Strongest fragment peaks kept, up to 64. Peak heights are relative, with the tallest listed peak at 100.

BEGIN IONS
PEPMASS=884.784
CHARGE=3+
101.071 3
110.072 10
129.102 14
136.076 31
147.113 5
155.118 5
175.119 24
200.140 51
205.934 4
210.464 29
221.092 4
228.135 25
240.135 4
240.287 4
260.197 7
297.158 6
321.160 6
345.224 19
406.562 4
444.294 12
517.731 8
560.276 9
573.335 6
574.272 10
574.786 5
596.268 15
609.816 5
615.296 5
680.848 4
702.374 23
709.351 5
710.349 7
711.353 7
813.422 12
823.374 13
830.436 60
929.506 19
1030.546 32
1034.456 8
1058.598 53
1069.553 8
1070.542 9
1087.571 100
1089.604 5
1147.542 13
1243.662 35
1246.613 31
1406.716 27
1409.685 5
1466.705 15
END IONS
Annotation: y1 +R = 175.119, y3 +GL = 345.224, y4 +V = 444.294, y5 +E = 573.335, y6 +E = 702.374, y7 +Q = 830.436, y8 +V = 929.506, y9 +T = 1030.546, y10 +G = 1087.571, y12 +GV = 1243.662, y13 +Y = 1406.716, b2 +NL = 228.135, b7 = 823.374, b9 +PN = 1034.456, b9^2+ = 517.731, b10 +I = 1147.542, b10^2+ = 574.272, b11 +V = 1246.613, b12 +Y = 1409.685, b13 +G = 1466.705, y7-NH3 = 813.422, y10-H2O = 1069.553, y10-NH3 = 1070.542, b11-NH3^2+ = 615.296, a2 = 200.140, YG internal = 221.092, immonium Q = 101.071, immonium H = 110.072, immonium Y = 136.076
ID: NLQNTDHPNIVYGVGTVQEEVGLR
Match confidence: 99%
Next best: none
Mods: none; Molecular formula: C114H182N34O39; Matched intensity: 76%; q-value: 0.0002; From protein: Putative aminopeptidase YsdC (ysdC, P94521); Protein positions: 196-219; Species: Bacillus subtilis; Order not shown by the fragments: N1-L2, Q3-H7, P8-N9, G22-L23

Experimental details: Species sampled: Bacillus subtilis subsp. subtilis str. 168. Sample conditions: strain: 168. The enzyme used for digestion was trypsin. Spectrometer: Q Exactive.